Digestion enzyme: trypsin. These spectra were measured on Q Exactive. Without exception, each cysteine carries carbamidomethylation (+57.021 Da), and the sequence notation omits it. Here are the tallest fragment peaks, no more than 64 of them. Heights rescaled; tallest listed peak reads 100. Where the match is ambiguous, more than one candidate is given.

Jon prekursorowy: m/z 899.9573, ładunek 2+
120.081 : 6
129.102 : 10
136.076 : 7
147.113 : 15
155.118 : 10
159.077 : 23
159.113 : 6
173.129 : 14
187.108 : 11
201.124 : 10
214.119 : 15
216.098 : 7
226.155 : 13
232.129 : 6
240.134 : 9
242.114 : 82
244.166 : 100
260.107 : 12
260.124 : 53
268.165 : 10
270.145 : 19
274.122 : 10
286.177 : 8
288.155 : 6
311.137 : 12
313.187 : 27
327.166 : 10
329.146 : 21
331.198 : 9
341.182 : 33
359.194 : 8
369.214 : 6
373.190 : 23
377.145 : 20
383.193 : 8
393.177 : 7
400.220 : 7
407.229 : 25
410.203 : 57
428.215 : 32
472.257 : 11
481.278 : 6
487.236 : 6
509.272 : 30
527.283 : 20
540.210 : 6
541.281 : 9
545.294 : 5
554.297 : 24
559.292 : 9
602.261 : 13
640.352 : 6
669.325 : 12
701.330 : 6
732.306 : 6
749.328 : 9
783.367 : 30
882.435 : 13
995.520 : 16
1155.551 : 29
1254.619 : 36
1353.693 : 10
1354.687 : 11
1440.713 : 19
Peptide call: TGTVSVVCLVNDFYPK
Estimated confidence: secure, 99%
Chemical formula: C81H127N19O25S; Calculated mass: 1797.8971 Da; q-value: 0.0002; Observed mass: 1797.900 Da; Stretches of unproven order: T1-G2
Peak identities: 147.113: y1, 244.166: y2, 407.229: y3, 554.297: y4, 669.325: y5, 783.367: y6, 882.435: y7, 995.520: y8, 1155.551: y9, 1254.619: y10, 1353.693: y11, 1440.713: y12, 159.077: b2, 260.124: b3, 359.194: b4, 545.294: b6, 129.102: y1-H2O, 226.155: y2-H2O, 242.114: b3-H2O, 341.182: b4-H2O, 428.215: b5-H2O, 527.283: b6-H2O, 232.129: a3, 331.198: a4, 159.113: internal VS-CO, 173.129: internal TV-CO, 187.108: internal VS, 201.124: internal TV, 214.119: internal VN, 260.107: internal VC, 268.165: internal VSV-H2O, 270.145: internal TVS-H2O, 274.122: internal CL, 286.177: internal VSV, 288.155: internal TVS, 311.137: internal FY, 329.146: internal VND, 373.190: internal VCL, 377.145: internal NDF, 472.257: internal VVCL, 487.236: internal CLVN, 540.210: internal NDFY, 120.081: imm. F, 136.076: imm. Y, 1354.687: y11 13C